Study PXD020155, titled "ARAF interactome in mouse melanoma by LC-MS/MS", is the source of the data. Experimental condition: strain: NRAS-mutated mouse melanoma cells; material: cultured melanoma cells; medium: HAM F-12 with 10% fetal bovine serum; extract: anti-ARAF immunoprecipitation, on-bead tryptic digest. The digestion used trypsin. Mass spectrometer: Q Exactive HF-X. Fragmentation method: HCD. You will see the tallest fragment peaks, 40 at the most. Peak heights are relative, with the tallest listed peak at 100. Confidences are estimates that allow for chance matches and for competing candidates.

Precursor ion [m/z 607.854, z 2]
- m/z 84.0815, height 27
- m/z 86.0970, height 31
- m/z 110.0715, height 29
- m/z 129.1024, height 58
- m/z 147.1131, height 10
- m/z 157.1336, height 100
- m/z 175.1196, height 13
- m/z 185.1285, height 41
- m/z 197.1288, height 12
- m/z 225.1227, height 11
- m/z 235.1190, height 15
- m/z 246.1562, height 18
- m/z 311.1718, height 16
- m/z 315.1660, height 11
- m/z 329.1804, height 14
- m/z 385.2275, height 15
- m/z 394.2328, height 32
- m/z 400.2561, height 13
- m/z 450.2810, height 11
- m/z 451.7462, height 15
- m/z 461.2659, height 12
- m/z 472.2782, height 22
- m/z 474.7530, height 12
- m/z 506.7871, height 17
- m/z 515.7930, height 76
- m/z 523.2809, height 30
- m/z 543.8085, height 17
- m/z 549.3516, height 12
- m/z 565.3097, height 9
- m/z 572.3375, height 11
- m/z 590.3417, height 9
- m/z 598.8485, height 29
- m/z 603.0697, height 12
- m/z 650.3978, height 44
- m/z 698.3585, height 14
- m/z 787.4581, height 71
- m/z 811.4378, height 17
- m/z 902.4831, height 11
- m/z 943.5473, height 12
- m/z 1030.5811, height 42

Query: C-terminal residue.
K (lysine).

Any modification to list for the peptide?
No, there is none to report.

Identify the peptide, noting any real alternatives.
AISGVHTVRFK
P(correct): 0.99

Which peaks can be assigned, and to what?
[(84.0815, "Imm-K-NH3"), (86.0970, "Imm-L/I"), (110.0715, "Imm-H"), (129.1024, "y1-H2O"), (147.1131, "y1"), (157.1336, "a2"), (185.1285, "b2"), (311.1718, "b4-H2O"), (329.1804, "b4"), (385.2275, "y6-H2O++"), (394.2328, "y6++"), (450.2810, "y3"), (461.2659, "b9++"), (472.2782, "y8++"), (506.7871, "y9-H2O++"), (515.7930, "y9++"), (549.3516, "y4"), (565.3097, "b6"), (572.3375, "y10++"), (598.8485, "p-H2O++"), (650.3978, "y5"), (787.4581, "y6"), (943.5473, "y8"), (1030.5811, "y9")]

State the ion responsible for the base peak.
m/z 157.1336 = a2; the first 2 residues (AI), charge 1+, minus CO.